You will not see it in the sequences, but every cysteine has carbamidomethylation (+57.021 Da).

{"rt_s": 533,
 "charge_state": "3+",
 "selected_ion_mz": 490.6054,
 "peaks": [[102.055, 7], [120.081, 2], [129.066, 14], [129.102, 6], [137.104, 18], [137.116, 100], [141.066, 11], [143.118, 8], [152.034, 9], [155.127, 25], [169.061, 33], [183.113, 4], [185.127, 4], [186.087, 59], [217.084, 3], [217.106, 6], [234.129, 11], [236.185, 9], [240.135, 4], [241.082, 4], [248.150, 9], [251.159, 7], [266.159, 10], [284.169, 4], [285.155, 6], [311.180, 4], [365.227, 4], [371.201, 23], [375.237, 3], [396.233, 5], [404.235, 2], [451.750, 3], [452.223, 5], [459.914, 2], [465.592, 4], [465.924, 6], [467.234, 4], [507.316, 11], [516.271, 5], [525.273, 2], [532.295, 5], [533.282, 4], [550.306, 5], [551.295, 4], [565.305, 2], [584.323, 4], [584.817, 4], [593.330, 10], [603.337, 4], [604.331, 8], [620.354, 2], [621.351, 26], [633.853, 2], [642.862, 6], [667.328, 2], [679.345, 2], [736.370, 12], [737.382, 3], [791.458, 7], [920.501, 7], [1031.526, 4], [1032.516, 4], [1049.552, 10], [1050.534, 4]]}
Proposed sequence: GQVK(+8)EEGINK(+8)SEK(+8)
Conf.: 0.99
Mass error: -0.3 ppm
Intensity explained: 74%
Bonds covered: 10 of 12
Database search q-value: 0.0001
Fragment ions:
m/z 155.127: y1
m/z 284.169: y2
m/z 371.201: y3
m/z 621.351: y5
m/z 311.180: y5 2+
m/z 791.458: y7
m/z 396.233: y7 2+
m/z 920.501: y8
m/z 1049.552: y9
m/z 525.273: y9 2+
m/z 593.330: y10 2+
m/z 642.862: y11 2+
m/z 186.087: b2
m/z 285.155: b3
m/z 550.306: b5
m/z 679.345: b6
m/z 736.370: b7
m/z 137.116: y1-H2O
m/z 266.159: y2-H2O
m/z 603.337: y5-H2O
m/z 604.331: y5-NH3
m/z 451.750: y8-H2O 2+
m/z 1031.526: y9-H2O
m/z 1032.516: y9-NH3
m/z 516.271: y9-H2O 2+
m/z 584.323: y10-H2O 2+
m/z 633.853: y11-H2O 2+
m/z 169.061: b2-NH3
m/z 404.235: b4-NH3
m/z 532.295: b5-H2O
m/z 533.282: b5-NH3
m/z 584.817: b11-H2O 2+
m/z 217.084: int. SE
m/z 236.185: int. VK(+8)
m/z 251.159: int. NK(+8)
m/z 365.227: int. VK(+8)E
m/z 452.223: int. K(+8)EEG
m/z 467.234: int. NK(+8)SE
m/z 102.055: Imm-E

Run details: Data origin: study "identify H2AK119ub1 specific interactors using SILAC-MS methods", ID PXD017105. The sample analysed here came from Homo sapiens. The digestion used trypsin. Instrument = Q Exactive; fragmentation = HCD.